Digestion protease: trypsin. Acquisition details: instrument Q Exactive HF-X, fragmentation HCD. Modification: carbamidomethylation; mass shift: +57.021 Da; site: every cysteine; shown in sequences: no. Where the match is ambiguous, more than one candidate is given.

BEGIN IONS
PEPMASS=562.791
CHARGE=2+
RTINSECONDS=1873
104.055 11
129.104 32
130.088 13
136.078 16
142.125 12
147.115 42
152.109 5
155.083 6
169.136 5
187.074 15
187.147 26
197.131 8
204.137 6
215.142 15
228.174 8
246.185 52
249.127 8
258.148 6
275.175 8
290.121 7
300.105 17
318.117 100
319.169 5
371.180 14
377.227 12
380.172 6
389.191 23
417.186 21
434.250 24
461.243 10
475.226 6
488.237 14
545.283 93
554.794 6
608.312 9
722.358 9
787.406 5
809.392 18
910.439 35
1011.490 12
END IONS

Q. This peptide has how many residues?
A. Residues: 10.

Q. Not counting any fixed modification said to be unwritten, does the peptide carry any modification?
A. No reportable modification.

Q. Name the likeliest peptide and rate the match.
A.
- LTTSNFGEQK (99%)

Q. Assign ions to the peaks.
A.
147.115: y1+
275.175: y2+
461.243: y4+
608.312: y5+
722.358: y6+
809.392: y7+
910.439: y8+
1011.490: y9+
215.142: b2+
129.104: y1-H2O+
130.088: y1-NH3+
258.148: y2-NH3+
197.131: b2-H2O+
187.147: a2+

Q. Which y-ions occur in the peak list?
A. y1, y2, y4, y5, y6, y7, y8 and y9.

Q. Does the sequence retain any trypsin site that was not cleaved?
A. Zero missed sites.

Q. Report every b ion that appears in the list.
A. b2.